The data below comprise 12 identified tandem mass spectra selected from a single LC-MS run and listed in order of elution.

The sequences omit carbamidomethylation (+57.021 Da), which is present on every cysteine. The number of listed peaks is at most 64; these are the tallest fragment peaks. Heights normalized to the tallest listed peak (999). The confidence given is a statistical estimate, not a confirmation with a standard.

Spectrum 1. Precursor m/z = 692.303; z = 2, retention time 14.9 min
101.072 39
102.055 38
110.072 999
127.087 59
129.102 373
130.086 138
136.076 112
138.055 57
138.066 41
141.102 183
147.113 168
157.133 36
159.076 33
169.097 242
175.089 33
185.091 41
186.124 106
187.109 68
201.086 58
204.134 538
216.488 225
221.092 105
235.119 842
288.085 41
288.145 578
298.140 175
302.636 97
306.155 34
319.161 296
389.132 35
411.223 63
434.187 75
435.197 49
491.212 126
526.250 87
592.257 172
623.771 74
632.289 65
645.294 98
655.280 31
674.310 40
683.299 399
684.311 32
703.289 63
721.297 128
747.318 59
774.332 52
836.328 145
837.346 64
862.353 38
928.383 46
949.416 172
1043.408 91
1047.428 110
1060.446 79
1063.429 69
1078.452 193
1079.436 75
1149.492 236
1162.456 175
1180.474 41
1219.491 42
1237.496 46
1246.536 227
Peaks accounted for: 102.055 imm(E) | 110.072 imm(H) | 129.102 y1-H2O | 130.086 y1-NH3 | 141.102 int(PA-CO) | 147.113 y1 | 159.076 int(TG) | 169.097 int(PA) | 186.124 y2-H2O | 187.109 y2-NH3 | 201.086 int(AE) | 204.134 y2 | 235.119 b2 | 288.145 b3-H2O | 298.140 int(PAE) | 306.155 b3 | 319.161 y3 | 389.132 int(TGDD) | 411.223 int(PAEL) | 434.187 y4 | 435.197 b4 | 491.212 y5 | 526.250 int(PAELD) | 592.257 y6 | 623.771 y12 2+ | 645.294 b6-H2O | 683.299 precursor-H2O 2+ | 703.289 y7-H2O | 721.297 y7 | 836.328 y8 | 949.416 y9 | 1047.428 b10-H2O | 1060.446 y10-H2O | 1078.452 y10 | 1149.492 y11 | 1162.456 b11-H2O | 1180.474 b11 | 1219.491 b12-H2O | 1237.496 b12 | 1246.536 y12
Best candidate: HPAELDETGDDGK, probability 99%
PTMs: none | Molecular formula: C56H86N16O25 | Theoretical neutral mass: 1382.5950 Da | Backbone bonds with an ion: 12 of 12 | Taxon: Echinococcus multilocularis

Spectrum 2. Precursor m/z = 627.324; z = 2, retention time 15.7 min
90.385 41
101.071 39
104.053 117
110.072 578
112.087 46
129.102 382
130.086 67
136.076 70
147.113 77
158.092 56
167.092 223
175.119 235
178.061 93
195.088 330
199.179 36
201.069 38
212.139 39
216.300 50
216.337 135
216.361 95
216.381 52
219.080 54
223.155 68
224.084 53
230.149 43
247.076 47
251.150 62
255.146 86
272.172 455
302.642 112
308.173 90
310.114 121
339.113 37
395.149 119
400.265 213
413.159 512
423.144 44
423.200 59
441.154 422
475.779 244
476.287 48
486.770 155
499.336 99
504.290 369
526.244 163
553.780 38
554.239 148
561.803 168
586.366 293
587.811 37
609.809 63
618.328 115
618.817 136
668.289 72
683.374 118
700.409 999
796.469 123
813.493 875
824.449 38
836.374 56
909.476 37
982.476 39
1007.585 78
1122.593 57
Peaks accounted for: 104.053 imm(M) | 110.072 imm(H) | 112.087 imm(R-NH3) | 158.092 y1-NH3 | 167.092 int(GH-CO) | 175.119 y1 | 195.088 int(GH) | 219.080 a2 | 223.155 int(HL-CO) | 247.076 b2 | 251.150 int(HL) | 255.146 y2-NH3 | 272.172 y2 | 308.173 int(GHL) | 310.114 int(DGH) | 400.265 y3 | 413.159 a4 | 423.144 b4-H2O | 423.200 int(DGHL) | 441.154 b4 | 475.779 y8 2+ | 499.336 y4 | 504.290 y9 2+ | 526.244 a5 | 554.239 b5 | 561.803 y10 2+ | 586.366 y5 | 618.817 precursor-NH3 2+ | 700.409 y6 | 796.469 y7-NH3 | 813.493 y7 | 836.374 b8-H2O | 982.476 b9 | 1122.593 y10
Best candidate: MDGHLNSVKPR, probability 99%
PTMs: none | Molecular formula: C52H88N18O16S | Theoretical neutral mass: 1252.6346 Da | Backbone bonds with an ion: 10 of 10 | Taxon: Echinococcus multilocularis

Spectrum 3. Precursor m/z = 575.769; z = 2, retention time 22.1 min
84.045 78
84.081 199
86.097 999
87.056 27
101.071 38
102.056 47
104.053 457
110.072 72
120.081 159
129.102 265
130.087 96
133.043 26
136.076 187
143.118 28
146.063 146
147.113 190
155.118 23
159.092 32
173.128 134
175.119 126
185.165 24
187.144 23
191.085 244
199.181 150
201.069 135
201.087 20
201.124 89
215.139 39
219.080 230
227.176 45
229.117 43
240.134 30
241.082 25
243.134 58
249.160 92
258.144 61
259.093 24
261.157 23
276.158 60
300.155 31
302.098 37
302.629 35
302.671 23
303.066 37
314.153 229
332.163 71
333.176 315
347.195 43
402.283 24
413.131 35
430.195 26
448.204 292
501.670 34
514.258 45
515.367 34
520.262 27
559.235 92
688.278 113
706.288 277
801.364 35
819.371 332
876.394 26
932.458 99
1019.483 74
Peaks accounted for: 84.045 imm(E-H2O) | 84.081 imm(K-NH3) | 86.097 imm(L/I) | 102.056 imm(E) | 104.053 imm(M) | 129.102 y1-H2O | 130.087 y1-NH3 | 147.113 y1 | 173.128 int(SI-CO) | 191.085 a2 | 199.181 int(II-CO) | 201.069 b2-H2O | 201.124 int(SI) | 215.139 int(IE-CO) | 219.080 b2 | 227.176 int(II) | 241.082 int(EE-H2O) | 243.134 int(IE) | 258.144 y2-H2O | 259.093 int(EE) | 276.158 y2 | 302.098 int(EDG) | 314.153 b3-H2O | 332.163 b3 | 333.176 y3 | 430.195 y4-H2O | 448.204 y4 | 559.235 y5-H2O | 688.278 y6-H2O | 706.288 y6 | 801.364 y7-H2O | 819.371 y7 | 932.458 y8 | 1019.483 y9
Best candidate: MSIIEEDGEK, probability 99%
PTMs: none | Molecular formula: C47H79N11O20S | Theoretical neutral mass: 1149.5224 Da | Backbone bonds with an ion: 8 of 9

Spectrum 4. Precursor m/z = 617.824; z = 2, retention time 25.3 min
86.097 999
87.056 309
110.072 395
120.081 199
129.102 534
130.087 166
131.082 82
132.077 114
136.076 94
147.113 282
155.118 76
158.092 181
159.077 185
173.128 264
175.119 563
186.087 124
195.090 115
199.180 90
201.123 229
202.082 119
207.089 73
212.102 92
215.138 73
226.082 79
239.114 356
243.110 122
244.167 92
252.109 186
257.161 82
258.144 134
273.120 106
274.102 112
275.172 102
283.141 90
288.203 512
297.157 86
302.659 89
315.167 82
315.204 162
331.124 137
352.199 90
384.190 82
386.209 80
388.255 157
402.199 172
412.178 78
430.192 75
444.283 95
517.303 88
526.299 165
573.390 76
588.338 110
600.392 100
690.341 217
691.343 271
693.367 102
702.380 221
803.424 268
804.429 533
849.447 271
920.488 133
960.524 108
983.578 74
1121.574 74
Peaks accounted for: 86.097 imm(L/I) | 87.056 imm(N) | 120.081 imm(F) | 129.102 y1-H2O | 130.087 y1-NH3 | 147.113 y1 | 173.128 a2 | 201.123 b2 | 257.161 y2-H2O | 258.144 y2-NH3 | 273.120 int(SNA) | 275.172 y2 | 297.157 b3-H2O | 315.167 b3 | 386.209 b4 | 388.255 y3 | 517.303 y4 | 588.338 y5 | 702.380 y6 | 849.447 y7 | 920.488 y8 | 1121.574 y10
Best candidate: LSNAFNAELQK, probability 99%
PTMs: none | Molecular formula: C54H87N15O18 | Theoretical neutral mass: 1233.6354 Da | Backbone bonds with an ion: 10 of 10 | Taxon: Echinococcus multilocularis
Likely co-fragmented peptide: TGDGVITADDLR, 2+, precursor 616.81. Ions: 159.077 b2 | 175.119 y1 | 274.102 b3 | 288.203 y2 | 331.124 b4 | 430.192 b5 | 690.341 y6 | 803.424 y7

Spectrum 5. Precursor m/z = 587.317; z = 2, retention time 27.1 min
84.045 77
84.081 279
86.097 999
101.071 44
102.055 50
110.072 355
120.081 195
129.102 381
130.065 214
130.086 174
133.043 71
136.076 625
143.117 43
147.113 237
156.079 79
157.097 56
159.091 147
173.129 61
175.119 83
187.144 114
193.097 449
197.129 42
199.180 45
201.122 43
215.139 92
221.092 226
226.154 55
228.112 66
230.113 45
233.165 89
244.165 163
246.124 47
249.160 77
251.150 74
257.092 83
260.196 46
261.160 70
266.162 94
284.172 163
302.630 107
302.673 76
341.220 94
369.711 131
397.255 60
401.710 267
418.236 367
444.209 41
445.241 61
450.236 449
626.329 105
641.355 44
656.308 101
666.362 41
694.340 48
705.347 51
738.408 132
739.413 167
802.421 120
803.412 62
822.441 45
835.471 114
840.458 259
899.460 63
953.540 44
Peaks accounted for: 84.081 imm(K-NH3) | 86.097 imm(L/I) | 110.072 imm(H) | 129.102 y1-H2O | 130.086 y1-NH3 | 136.076 imm(Y) | 147.113 y1 | 187.144 int(IT-CO) | 193.097 a2 | 197.129 int(IT-H2O) | 215.139 int(IT) | 221.092 b2 | 251.150 int(LH) | 266.162 y2-H2O | 284.172 y2 | 397.255 y3 | 444.209 int(TLND) | 626.329 y5 | 739.413 y6 | 822.441 y7-H2O | 840.458 y7 | 953.540 y8
Best candidate: GYITLNDLHK, probability 99%
PTMs: none | Molecular formula: C53H84N14O16 | Theoretical neutral mass: 1172.6190 Da | Backbone bonds with an ion: 7 of 9 | Taxon: Echinococcus multilocularis

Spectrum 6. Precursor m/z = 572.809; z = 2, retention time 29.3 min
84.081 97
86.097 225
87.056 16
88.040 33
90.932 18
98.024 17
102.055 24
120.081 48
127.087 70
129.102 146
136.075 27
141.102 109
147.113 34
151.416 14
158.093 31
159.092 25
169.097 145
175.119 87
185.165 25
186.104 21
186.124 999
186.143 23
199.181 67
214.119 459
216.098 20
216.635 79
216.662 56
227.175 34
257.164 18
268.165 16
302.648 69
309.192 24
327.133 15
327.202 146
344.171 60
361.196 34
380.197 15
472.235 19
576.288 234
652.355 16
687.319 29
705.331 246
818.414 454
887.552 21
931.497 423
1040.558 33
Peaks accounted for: 86.097 imm(L/I) | 87.056 a1 | 102.055 imm(E) | 158.093 y1-NH3 | 159.092 imm(W) | 175.119 y1 | 186.124 a2 | 199.181 int(IL-CO) | 214.119 b2 | 216.098 int(SQ) | 227.175 int(IL) | 309.192 b3-H2O | 327.202 b3 | 344.171 y2-NH3 | 361.196 y2 | 472.235 y3-NH3 | 576.288 y4 | 687.319 y5-H2O | 705.331 y5 | 818.414 y6 | 931.497 y7
Best candidate: NVILESQWR, probability 99%
PTMs: none | Molecular formula: C51H81N15O15 | Theoretical neutral mass: 1143.6037 Da | Backbone bonds with an ion: 6 of 8 | Taxon: Echinococcus multilocularis

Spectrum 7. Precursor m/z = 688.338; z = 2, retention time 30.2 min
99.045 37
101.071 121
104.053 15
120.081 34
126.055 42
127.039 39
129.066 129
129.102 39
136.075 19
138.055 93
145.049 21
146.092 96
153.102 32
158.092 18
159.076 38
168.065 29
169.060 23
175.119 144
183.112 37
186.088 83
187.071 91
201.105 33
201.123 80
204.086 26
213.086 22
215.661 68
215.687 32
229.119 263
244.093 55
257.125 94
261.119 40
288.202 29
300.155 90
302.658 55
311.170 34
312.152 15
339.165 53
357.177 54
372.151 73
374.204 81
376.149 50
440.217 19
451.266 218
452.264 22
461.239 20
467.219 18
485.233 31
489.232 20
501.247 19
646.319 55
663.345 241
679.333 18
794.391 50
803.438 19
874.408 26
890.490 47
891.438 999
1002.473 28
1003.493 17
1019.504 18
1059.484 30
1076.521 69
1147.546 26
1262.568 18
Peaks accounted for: 101.071 imm(Q) | 104.053 imm(M) | 129.066 int(AG) | 136.075 imm(Y) | 158.092 y1-NH3 | 159.076 int(DA-CO) | 175.119 y1 | 186.088 int(GQ) | 187.071 int(DA) | 201.123 a2 | 213.086 int(PD) | 229.119 b2 | 244.093 int(DAG) | 257.125 int(AGQ) | 288.202 y2 | 300.155 b3 | 339.165 b4-H2O | 357.177 b4 | 372.151 int(DAGQ) | 376.149 int(PDY) | 451.266 y3 | 467.219 b5-H2O | 485.233 b5 | 489.232 int(PDYL) | 501.247 y8-H2O 2+ | 646.319 y5-NH3 | 663.345 y5 | 679.333 precursor-H2O 2+ | 794.391 y6 | 874.408 y7-NH3 | 891.438 y7 | 1002.473 y8-NH3 | 1019.504 y8 | 1059.484 y9-NH3 | 1076.521 y9 | 1147.546 y10 | 1262.568 y11
Best candidate: LDAGQPMPDYLR, probability 99%
PTMs: none | Molecular formula: C60H94N16O19S | Theoretical neutral mass: 1374.6602 Da | Backbone bonds with an ion: 10 of 11 | Taxon: Echinococcus multilocularis

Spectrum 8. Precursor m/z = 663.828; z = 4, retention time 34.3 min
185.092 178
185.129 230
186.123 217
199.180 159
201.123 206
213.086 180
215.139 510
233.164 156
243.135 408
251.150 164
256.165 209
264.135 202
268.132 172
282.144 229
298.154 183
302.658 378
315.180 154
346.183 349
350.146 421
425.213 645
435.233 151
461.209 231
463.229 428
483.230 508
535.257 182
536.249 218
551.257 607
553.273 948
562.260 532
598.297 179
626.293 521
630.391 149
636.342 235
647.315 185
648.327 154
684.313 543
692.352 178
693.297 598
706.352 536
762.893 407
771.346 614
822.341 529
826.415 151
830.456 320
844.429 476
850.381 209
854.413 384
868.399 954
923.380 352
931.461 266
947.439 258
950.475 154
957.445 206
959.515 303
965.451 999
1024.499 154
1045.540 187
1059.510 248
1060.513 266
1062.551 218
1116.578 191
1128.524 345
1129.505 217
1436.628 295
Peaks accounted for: 185.092 int(PS) | 213.086 int(PD) | 215.139 int(TL) | 243.135 int(EL) | 251.150 int(HL) | 264.135 int(PPS-H2O) | 268.132 b3-NH3 | 282.144 int(PPS) | 350.146 int(PDH) | 425.213 y3 | 463.229 int(LPDH) | 483.230 y8 2+ | 535.257 y4-H2O | 536.249 y4-NH3 | 551.257 b5 | 553.273 y4 | 626.293 int(PDHLY) | 647.315 b6-NH3 | 684.313 y5 | 706.352 b13 2+ | 762.893 b14 2+ | 771.346 y6 | 844.429 b15 2+ | 850.381 y7-H2O | 868.399 y7 | 931.461 b9-H2O | 947.439 y8-H2O | 965.451 y8 | 1045.540 b10-NH3 | 1062.551 b10 | 1128.524 y9
Best candidate: LNGHELPSTLPDHLYPPSMQSYR, probability 90%
PTMs: none | Molecular formula: C118H178N32O36S | Theoretical neutral mass: 2651.2802 Da | Backbone bonds with an ion: 10 of 22 | Taxon: Echinococcus multilocularis

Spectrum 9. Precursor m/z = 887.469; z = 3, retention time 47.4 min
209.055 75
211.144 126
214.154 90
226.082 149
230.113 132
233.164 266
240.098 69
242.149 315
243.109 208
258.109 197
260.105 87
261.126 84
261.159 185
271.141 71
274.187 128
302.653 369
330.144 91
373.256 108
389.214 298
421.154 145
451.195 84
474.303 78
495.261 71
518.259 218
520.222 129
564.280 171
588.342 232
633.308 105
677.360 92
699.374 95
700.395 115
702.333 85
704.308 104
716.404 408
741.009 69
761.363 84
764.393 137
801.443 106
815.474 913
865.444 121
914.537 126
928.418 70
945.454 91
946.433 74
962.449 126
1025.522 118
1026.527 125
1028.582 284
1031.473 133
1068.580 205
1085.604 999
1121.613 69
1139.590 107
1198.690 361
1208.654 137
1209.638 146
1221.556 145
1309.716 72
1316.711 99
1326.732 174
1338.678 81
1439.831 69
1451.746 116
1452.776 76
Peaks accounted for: 214.154 int(LQ-CO) | 230.113 int(QE-CO) | 233.164 a2 | 240.098 int(QE-H2O) | 242.149 int(LQ) | 243.109 int(QN) | 258.109 int(QE) | 260.105 int(CV) | 261.159 b2 | 271.141 int(GNV) | 274.187 y2 | 373.256 y3 | 389.214 b3 | 421.154 int(PYC) | 474.303 y4 | 518.259 b4 | 520.222 int(PYCV) | 588.342 y5 | 633.308 int(PYCVL) | 699.374 y6-NH3 | 704.308 int(PSPYCV) | 716.404 y6 | 761.363 int(PYCVLQ) | 815.474 y7 | 914.537 y8 | 962.449 b8 | 1028.582 y9 | 1068.580 y10-NH3 | 1085.604 y10 | 1198.690 y11 | 1221.556 b10 | 1309.716 y12-NH3 | 1326.732 y12 | 1439.831 y13
Best candidate: FLQEPSPYCVLQIGNVVQNTVVR, probability 99%
PTMs: only the fixed ones | Molecular formula: C119H190N32O35S | Theoretical neutral mass: 2659.3792 Da | Backbone bonds with an ion: 16 of 22 | Taxon: Echinococcus multilocularis

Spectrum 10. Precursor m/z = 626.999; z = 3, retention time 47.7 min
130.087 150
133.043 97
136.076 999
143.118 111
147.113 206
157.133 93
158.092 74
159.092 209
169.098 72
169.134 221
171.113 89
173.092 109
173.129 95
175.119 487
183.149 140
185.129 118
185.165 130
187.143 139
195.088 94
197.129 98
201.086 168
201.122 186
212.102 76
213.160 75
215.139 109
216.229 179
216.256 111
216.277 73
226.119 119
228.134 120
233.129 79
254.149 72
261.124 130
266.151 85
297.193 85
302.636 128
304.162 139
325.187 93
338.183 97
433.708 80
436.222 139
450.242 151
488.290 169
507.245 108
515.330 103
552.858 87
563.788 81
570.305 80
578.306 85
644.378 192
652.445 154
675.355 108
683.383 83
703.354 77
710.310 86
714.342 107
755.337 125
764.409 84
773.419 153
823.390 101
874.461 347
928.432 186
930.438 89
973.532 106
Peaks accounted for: 136.076 imm(Y) | 158.092 y1-NH3 | 173.092 a2 | 175.119 y1 | 201.086 b2 | 515.330 y4 | 644.378 y5 | 773.419 y6 | 874.461 y7 | 973.532 y8
Best candidate: EAVTALASYVTEELNIR, probability 90%
PTMs: none | Molecular formula: C82H135N21O29 | Theoretical neutral mass: 1877.9735 Da | Backbone bonds with an ion: 7 of 16 | Taxon: Echinococcus multilocularis

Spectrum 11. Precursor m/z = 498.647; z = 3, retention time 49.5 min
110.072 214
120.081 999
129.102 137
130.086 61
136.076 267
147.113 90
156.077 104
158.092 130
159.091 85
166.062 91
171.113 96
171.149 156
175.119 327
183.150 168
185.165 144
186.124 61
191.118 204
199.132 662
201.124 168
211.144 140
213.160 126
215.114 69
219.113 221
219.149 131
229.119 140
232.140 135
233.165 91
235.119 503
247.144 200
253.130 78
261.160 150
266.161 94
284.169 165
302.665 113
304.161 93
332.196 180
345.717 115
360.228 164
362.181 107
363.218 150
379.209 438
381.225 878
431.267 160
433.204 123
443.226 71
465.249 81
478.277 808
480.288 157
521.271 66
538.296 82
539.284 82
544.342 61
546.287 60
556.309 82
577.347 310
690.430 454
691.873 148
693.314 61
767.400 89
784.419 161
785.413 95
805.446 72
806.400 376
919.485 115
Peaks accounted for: 110.072 imm(H) | 120.081 imm(F) | 129.102 y1-H2O | 130.086 y1-NH3 | 147.113 y1 | 191.118 y3 2+ | 219.113 b2 | 232.140 y4-NH3 2+ | 266.161 y2-H2O | 284.169 y2 | 332.196 b3 | 345.717 y6 2+ | 360.228 int(IVF) | 381.225 y3 | 431.267 b4 | 480.288 y4 | 690.430 y6
Best candidate: FAIVFLLPLVPHK, probability 99%
PTMs: none | Molecular formula: C77H120N16O14 | Theoretical neutral mass: 1492.9170 Da | Backbone bonds with an ion: 8 of 12 | Taxon: Echinococcus multilocularis

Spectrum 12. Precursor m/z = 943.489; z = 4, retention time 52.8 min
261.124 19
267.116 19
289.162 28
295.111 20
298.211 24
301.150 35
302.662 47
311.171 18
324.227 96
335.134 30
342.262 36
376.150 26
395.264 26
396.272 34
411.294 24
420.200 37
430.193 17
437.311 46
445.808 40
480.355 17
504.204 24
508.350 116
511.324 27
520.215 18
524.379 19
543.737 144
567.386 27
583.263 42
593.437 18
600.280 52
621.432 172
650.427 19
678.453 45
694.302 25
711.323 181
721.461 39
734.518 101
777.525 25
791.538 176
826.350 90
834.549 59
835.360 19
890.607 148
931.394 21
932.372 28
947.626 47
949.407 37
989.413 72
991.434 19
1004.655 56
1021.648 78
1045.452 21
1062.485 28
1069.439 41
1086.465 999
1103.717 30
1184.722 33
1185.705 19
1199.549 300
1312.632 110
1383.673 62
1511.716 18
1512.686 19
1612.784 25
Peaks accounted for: 261.124 int(PY) | 267.116 int(MY-CO) | 289.162 y2 | 295.111 int(MY) | 298.211 int(ILA) | 301.150 int(TQA) | 311.171 b3 | 324.227 int(PII) | 335.134 int(NGY) | 376.150 int(PYD) | 395.264 int(AILP) | 411.294 int(IILA) | 420.200 y3 | 430.193 int(AETQ) | 437.311 int(PIIL) | 508.350 int(PIILA) | 543.737 y8 2+ | 583.263 y4 | 600.280 y9 2+ | 621.432 int(PIILAL) | 650.427 b6 | 694.302 y5-NH3 | 711.323 y5 | 721.461 b7 | 826.350 y6 | 834.549 b8 | 947.626 b9 | 989.413 y7 | 1004.655 b10 | 1069.439 y8-NH3 | 1086.465 y8 | 1103.717 b11 | 1199.549 y9 | 1312.632 y10 | 1383.673 y11 | 1511.716 y12 | 1612.784 y13
Best candidate: NVPIILALLGVMYINGYNAETQAILPYDQYMNR, probability 99%
PTMs: none | Molecular formula: C172H268N42O49S2 | Theoretical neutral mass: 3769.9212 Da | Backbone bonds with an ion: 19 of 32 | Taxon: Echinococcus multilocularis

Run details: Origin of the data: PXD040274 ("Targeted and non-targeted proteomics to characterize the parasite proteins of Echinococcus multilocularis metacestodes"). Species of origin: Echinococcus multilocularis. Experimental condition: material: metacestode vesicle tissue; method: nanoLC C18, Q Exactive, data-dependent label-free. Protease used: trypsin. Fragmentation was carried out by HCD.